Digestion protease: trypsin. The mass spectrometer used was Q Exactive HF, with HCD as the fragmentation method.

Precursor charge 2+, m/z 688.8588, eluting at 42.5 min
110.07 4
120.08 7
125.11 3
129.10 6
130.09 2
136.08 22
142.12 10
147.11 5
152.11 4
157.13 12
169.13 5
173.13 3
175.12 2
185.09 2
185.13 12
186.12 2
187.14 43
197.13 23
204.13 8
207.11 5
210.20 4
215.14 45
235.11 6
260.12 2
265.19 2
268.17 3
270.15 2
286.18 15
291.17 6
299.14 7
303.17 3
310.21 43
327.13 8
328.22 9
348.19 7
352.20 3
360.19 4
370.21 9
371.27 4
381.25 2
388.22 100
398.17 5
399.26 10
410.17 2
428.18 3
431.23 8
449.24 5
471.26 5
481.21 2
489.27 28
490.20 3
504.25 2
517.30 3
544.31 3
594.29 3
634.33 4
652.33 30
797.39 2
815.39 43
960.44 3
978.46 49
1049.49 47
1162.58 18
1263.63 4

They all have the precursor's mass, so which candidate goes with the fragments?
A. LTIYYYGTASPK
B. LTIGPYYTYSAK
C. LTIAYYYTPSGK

Answer: C, LTIAYYYTPSGK.

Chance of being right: 0.99
Identified fragments:
- 129.10: y1-H2O
- 130.09: y1-NH3
- 136.08: imm. Y
- 147.11: y1
- 157.13: int(IA-CO)
- 185.09: int(PS)
- 185.13: int(IA)
- 186.12: y2-H2O
- 187.14: a2
- 197.13: b2-H2O
- 204.13: y2
- 207.11: int(AY-CO)
- 215.14: b2
- 235.11: int(AY)
- 268.17: int(TIA-H2O)
- 286.18: int(TIA)
- 291.17: y3
- 299.14: int(YY-CO)
- 310.21: b3-H2O
- 327.13: int(YY)
- 328.22: b3
- 348.19: int(IAY)
- 370.21: y4-H2O
- 371.27: a4
- 381.25: b4-H2O
- 388.22: y4
- 398.17: int(AYY)
- 399.26: b4
- 410.17: int(YYT-H2O)
- 428.18: int(YYT)
- 449.24: int(TIAY)
- 471.26: y5-H2O
- 489.27: y5
- 490.20: int(YYY)
- 544.31: b5-H2O
- 634.33: y6-H2O
- 652.33: y6
- 797.39: y7-H2O
- 815.39: y7
- 960.44: y8-H2O
- 978.46: y8
- 1049.49: y9
- 1162.58: y10
- 1263.63: y11